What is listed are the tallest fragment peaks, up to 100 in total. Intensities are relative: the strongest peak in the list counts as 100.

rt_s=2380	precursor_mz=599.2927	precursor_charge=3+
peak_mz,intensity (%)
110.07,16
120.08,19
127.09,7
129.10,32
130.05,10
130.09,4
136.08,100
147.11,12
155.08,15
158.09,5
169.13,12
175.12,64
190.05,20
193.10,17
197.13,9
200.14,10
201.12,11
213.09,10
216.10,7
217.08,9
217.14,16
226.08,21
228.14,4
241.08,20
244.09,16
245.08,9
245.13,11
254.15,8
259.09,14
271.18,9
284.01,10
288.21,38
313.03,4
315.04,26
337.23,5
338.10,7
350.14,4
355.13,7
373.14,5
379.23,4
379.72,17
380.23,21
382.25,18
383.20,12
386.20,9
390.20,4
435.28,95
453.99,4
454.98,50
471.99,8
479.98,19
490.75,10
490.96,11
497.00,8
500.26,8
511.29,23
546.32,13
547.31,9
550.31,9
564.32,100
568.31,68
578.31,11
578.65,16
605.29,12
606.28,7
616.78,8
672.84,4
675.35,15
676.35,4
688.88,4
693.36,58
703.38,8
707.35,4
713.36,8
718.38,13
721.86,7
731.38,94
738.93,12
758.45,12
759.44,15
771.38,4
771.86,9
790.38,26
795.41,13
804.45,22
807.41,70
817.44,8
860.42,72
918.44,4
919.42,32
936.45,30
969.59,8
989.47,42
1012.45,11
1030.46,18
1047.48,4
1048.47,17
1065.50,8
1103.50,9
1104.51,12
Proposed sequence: KGPVEGYEENEEFLR (confidence 99%)
Elemental formula: C79H118N20O28
Intensity explained: 65%
Taxon: Homo sapiens
Measured neutral mass: 1794.856 Da
Residues whose order the peaks leave open: K1-V4
Assignments:
564.32  y4
136.08  imm. Y
435.28  y3
731.38  b7
860.42  b8
807.41  y6
568.31  b6
175.12  y1
693.36  y5
989.47  b9
288.21  y2
919.42  y7-NH3
936.45  y7
790.38  y6-NH3
511.29  b5
226.08  internal EN-H2O
241.08  internal EE-H2O
120.08  imm. F
382.25  b4
1048.47  y8-NH3
244.09  internal EN
675.35  y5-H2O
155.08  internal GP
259.09  internal EE
1104.51  b10 M+1
169.13  internal PV-CO
383.20  internal GPVE
197.13  internal PV
1103.50  b10
271.18  y2-NH3
550.31  b6-H2O
713.36  b7-H2O
254.15  internal GPV
616.78  b11²⁺
703.38  a7
216.10  internal EN-CO
355.13  internal EEN-H2O
127.09  internal GP-CO
158.09  y1-NH3
373.14  internal EEN
350.14  internal EGY
1047.48  y8-H2O
390.20  internal EFL
918.44  y7-H2O

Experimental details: The sample under study is from Homo sapiens. Fragmented using HCD.